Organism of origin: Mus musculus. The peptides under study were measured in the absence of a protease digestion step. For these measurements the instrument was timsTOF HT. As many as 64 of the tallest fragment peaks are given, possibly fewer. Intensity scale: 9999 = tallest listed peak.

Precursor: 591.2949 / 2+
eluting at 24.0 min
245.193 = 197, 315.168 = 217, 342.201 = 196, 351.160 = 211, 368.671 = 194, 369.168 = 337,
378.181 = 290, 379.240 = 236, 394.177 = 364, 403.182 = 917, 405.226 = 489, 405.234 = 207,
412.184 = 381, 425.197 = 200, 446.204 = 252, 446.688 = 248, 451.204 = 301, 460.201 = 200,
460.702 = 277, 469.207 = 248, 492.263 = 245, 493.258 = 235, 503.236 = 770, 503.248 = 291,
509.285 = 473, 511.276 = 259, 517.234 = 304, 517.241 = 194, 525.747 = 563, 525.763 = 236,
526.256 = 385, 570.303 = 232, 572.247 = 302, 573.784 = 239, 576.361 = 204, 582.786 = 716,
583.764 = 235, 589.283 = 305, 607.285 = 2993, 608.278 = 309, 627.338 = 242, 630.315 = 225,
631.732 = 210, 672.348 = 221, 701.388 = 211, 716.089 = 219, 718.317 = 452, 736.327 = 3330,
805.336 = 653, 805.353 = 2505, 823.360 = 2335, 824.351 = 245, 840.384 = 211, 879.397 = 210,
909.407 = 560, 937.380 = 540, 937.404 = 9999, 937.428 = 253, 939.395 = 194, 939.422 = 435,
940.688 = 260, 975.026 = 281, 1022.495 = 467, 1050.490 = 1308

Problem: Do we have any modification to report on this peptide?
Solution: No, there is none to report.

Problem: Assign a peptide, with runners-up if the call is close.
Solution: RTFSDESNIL - high

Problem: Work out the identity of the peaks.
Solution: 405.226 -> b3 +RTF; 492.263 -> b4 +S; 607.285 -> b5 +D; 736.327 -> b6 +E; 368.671 -> b6++; 823.360 -> b7 +S; 412.184 -> b7++; 937.404 -> b8 +N; 469.207 -> b8++; 1050.490 -> b9 +I; 525.747 -> b9++; 342.201 -> y3-NH3; 718.317 -> b6-H2O; 805.353 -> b7-H2O; 403.182 -> b7-H2O++; 460.201 -> b8-H2O++; 517.234 -> b9-NH3++; 909.407 -> a8; 1022.495 -> a9; 582.786 -> prec-NH3++; 315.168 -> int(SNI)

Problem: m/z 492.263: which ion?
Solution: Peak m/z 492.263 -> b4: the first 4 residues (RTFS), charge 1+.

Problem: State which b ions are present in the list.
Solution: b3, b4, b5, b6, b7, b8 and b9.

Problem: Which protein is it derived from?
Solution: Phospholipid-transporting ATPase 11C (Atp11c, Q9QZW0), residues 1120 to 1129.

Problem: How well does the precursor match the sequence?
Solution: Calculated m/z 591.2935 implies an error of +2.4 ppm.